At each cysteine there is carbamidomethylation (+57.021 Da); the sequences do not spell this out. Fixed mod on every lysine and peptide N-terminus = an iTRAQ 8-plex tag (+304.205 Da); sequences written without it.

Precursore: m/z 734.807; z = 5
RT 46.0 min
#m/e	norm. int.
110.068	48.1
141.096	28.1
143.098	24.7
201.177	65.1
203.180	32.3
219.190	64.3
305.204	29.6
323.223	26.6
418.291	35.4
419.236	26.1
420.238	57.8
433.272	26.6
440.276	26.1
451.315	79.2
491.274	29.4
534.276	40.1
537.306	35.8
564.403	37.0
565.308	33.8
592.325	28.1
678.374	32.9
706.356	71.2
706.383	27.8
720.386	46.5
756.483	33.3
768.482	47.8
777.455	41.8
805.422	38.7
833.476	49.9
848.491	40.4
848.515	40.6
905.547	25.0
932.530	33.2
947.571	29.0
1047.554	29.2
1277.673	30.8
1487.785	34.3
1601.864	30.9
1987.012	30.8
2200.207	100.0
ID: DATNVGDEGGFAPNILENKEALELLK
Conf.: 0.90
Close rivals: n/a
Modifications: only the fixed ones
Chemical formula: C141[13C]21H265N40[15N]3O52
Matched intensity: 23%
Protein's organism: Mus musculus
Order taken from the database: G6-L24
Annotation: 451.315 y1 | 706.356 b4 | 420.238 b1 | 805.422 b5 | 564.403 y2 | 1601.864 b25-NH3++ | 491.274 b2 | 592.325 b3

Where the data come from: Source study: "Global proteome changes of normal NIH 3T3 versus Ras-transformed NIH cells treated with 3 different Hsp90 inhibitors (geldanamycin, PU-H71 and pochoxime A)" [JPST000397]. The sample is from Mus musculus. Sample conditions: material: cultured fibroblast cells; time: 24 h treatment; medium: DMEM with 10% fetal bovine serum; mixed in run: normal NIH-3T3 and Ras-transformed NIH-3T3 cells treated with vehicle (DMSO), geldanamycin, PU-H71 or pochoxime A. Proteins were digested with trypsin. Instrument: TripleTOF 5600.